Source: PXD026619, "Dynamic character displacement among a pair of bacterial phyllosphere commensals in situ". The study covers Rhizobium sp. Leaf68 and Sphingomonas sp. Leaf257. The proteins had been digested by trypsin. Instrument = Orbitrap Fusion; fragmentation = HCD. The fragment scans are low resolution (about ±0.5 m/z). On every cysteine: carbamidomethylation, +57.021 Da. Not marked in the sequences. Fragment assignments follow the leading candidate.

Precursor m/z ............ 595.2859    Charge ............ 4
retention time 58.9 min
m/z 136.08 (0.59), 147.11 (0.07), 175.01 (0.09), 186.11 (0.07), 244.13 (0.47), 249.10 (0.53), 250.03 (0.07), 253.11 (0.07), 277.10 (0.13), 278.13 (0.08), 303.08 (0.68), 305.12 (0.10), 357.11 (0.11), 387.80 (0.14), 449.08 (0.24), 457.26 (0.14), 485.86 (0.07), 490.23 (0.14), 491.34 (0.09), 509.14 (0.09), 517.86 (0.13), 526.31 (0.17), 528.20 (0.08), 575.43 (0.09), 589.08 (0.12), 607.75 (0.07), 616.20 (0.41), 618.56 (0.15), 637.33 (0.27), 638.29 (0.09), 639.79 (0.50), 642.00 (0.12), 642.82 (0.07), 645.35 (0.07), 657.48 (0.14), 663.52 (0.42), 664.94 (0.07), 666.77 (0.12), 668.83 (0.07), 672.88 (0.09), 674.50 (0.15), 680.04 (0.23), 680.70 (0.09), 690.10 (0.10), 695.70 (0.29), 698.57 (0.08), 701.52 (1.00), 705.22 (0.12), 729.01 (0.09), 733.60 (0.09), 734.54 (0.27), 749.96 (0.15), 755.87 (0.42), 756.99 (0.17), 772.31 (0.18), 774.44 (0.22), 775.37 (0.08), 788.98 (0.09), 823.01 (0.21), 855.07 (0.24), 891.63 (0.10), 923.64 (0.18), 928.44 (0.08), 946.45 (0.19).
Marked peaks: y1+ +R = 175.01; y4+ +MIA = 490.23; y5+ +F = 637.33; y6+ +H = 774.44; y6++ = 387.80; y8++ +M(+15.99)L = 517.86; y11++ +MKD = 705.22; y12++ +G = 733.60; y14++ +DQ = 855.07; y15++ +H = 923.64; y15+++ = 616.20; y17+++ +AA = 663.52; y18+++ +N = 701.52; y19+++ +Y = 755.87; b2+ +LY = 277.10; b8++ = 457.26; b9++ +G = 485.86; b12++ +MKD = 672.88; a2+ = 249.10; y9++ or b15-H2O+++ = 575.43; y10++ or y16+++ = 639.79; immonium Y = 136.08; y5+ 13C = 638.29; y6+ 13C = 775.37
ID: LYNAAHDQGMKDM(+15.99)LHFMIAR (confidence 98%)
Molecular formula: C103H160N30O29S3
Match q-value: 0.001
Observed mass: 2377.114 Da
Order not shown by the fragments: D7-Q8, M10-D12, M13-L14, M17-A19